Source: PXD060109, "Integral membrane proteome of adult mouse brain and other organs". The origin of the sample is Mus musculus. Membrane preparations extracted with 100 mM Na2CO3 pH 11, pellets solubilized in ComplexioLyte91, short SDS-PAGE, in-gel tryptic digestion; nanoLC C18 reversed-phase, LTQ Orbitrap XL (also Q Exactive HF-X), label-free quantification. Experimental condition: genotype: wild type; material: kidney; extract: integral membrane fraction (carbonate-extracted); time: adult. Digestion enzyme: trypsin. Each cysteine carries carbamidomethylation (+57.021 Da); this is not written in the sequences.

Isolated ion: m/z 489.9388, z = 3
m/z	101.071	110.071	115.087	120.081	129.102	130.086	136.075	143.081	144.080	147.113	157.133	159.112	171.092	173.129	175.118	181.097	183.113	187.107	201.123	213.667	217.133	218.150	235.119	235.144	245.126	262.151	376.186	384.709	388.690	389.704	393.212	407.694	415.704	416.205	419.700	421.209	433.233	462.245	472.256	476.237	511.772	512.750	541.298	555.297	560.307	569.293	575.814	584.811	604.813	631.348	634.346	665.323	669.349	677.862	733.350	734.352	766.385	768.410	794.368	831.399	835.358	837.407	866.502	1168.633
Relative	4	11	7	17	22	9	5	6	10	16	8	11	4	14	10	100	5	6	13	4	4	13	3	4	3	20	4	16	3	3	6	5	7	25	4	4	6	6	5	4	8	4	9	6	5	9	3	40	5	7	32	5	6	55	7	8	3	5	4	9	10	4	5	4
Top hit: LSVSSQHRGQGIAK - 99%
Modifications: none
Calculated monoisotopic mass: 1466.7954 Da
Precursor neutral mass: 1466.795 Da
Fragment ions:
677.862 y13++
584.811 y11++
634.346 y12++
129.102 y1-H2O+
147.113 y1+
173.129 a2+
218.150 y2+
201.123 b2+
110.071 imm(H)
569.293 b11++
130.086 y1-NH3+
541.298 y10++
669.349 y13-NH3++
183.113 b2-H2O+
866.502 y8+
1168.633 y11+
101.071 imm(Q)
575.814 y11-H2O++